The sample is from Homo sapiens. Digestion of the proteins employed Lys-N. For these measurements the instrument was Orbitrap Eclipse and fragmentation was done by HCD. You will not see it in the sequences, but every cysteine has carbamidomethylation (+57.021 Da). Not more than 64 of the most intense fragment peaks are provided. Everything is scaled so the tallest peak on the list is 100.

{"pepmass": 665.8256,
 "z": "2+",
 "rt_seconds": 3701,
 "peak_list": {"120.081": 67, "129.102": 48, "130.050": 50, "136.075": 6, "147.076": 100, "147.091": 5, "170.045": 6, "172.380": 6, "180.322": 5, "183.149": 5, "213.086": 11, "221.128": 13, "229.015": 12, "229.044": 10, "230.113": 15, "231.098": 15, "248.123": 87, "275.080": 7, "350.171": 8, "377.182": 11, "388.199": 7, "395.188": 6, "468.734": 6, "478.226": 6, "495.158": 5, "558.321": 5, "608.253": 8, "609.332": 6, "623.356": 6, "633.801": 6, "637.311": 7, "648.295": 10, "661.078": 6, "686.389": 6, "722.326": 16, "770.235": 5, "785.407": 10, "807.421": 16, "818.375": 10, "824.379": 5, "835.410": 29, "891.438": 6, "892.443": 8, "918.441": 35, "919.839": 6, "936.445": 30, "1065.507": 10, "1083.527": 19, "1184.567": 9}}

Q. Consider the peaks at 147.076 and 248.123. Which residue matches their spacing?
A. Delta = 101.047; match: threonine (T) (residue mass 101.048).

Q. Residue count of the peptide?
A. A total of 11 residues.

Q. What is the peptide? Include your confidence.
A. KVCNYGLTFTQ (secure, 99%)

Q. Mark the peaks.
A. imm(F) (120.081) | y1-NH3 (130.050) | imm(Y) (136.075) | y1 (147.076) | y2-H2O (230.113) | y2-NH3 (231.098) | y2 (248.123) | internal CN (275.080) | internal TFT (350.171) | y3-H2O (377.182) | b3 (388.199) | y3 (395.188) | b8²⁺ (468.734) | y4-H2O (478.226) | b6 (722.326) | a7 (807.421) | b7-NH3 (818.375) | b7 (835.410) | b8-H2O (918.441) | b8 (936.445) | b9-H2O (1065.507) | b9 (1083.527) | b10 (1184.567)

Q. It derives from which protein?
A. Non-selective voltage-gated ion channel VDAC3 (VDAC3, Q9Y277), residues 63 to 73.

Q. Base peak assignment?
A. The identity of the m/z 147.076 peak is y1: the last residue (Q), charge 1+.

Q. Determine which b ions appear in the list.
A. b3, b6, b7, b8, b9 and b10.

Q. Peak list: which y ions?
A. y1, y2 and y3.